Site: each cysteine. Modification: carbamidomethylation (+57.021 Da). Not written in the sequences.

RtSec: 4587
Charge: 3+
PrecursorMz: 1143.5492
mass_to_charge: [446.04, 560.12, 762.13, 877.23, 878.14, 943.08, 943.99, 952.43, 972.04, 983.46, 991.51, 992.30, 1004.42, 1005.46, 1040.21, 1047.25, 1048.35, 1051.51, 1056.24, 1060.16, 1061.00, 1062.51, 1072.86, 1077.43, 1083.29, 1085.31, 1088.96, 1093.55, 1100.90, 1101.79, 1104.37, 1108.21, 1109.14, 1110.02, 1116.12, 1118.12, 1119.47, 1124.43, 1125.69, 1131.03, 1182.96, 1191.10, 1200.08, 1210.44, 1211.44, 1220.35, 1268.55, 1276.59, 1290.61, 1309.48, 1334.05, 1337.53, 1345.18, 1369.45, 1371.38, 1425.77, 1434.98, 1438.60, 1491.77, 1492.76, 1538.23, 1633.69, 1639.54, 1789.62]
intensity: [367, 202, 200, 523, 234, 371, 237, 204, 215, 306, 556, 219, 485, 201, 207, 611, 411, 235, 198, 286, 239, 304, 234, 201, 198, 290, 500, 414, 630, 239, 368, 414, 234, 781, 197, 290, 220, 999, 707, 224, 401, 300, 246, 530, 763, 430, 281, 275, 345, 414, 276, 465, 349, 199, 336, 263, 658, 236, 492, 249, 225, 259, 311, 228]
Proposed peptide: LQEESDLELAKETFGVNNTVYGIDAMNPSSR at M+1
Estimated probability: 45%
Close rivals: LQEESDLELAKETFGVNN[Deamidated]TVYGIDAMNPSSR (25%); LQEESDLELAKETFGVN[Deamidated]NTVYGIDAMNPSSR (15%); other (15%)
Identified fragments (first sequence):
446.04,y4
560.12,y5
762.13,y7
877.23,y8
878.14,y8 isotope
952.43,b17 2+
1047.25,y10
1048.35,y10 isotope
1060.16,b19 2+
1077.43,y20-H2O 2+
1110.02,b20 2+
1191.10,b21 2+
1210.44,y11
1276.59,b23 2+
1309.48,y12
1334.05,b24 2+
1369.45,b25 2+
1425.77,b26-H2O 2+
1434.98,b26 2+
1491.77,b27 2+
1633.69,b14
1789.62,b16

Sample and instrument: Digestion was done with trypsin. Ion dissociation was performed by CID. Fragments were measured at unit resolution, so match them within 0.5 m/z.